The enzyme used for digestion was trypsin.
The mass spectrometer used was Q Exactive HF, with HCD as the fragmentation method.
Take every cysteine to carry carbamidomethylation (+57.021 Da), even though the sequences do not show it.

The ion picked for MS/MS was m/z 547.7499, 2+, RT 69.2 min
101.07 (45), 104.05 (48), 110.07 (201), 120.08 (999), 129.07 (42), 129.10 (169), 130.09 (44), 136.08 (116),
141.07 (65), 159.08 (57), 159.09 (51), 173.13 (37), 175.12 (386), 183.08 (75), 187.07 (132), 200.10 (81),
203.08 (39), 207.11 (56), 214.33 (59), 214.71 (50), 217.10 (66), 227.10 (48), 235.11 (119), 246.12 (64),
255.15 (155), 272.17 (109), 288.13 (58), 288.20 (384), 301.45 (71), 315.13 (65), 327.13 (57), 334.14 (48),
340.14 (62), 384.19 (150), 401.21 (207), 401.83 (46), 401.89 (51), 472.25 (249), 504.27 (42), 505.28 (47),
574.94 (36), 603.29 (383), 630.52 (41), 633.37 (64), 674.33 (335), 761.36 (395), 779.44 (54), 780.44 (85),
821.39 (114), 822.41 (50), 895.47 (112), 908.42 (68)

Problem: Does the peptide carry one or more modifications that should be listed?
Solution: Nope.

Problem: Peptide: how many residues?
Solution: A total of 10 residues.

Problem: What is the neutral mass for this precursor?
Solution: By the relation M = (m/z − 1.00728) × 2, M is 1093.485 Da.

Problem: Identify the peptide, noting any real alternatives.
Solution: ADFSAMAPER
Probability correct: 0.99

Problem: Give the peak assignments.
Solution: 120.08: Imm-F, 761.36: y7, 175.12: y1, 603.29: y5, 674.33: y6, 472.25: y4, 401.21: y3, 384.19: y3-NH3, 187.07: b2, 235.11: FS internal, 908.42: y8, 217.10: FS-H2O internal, 159.08: a2, 207.11: FS-CO internal, 227.10: PE internal, 334.14: b3, 104.05: Imm-M, 203.08: AM internal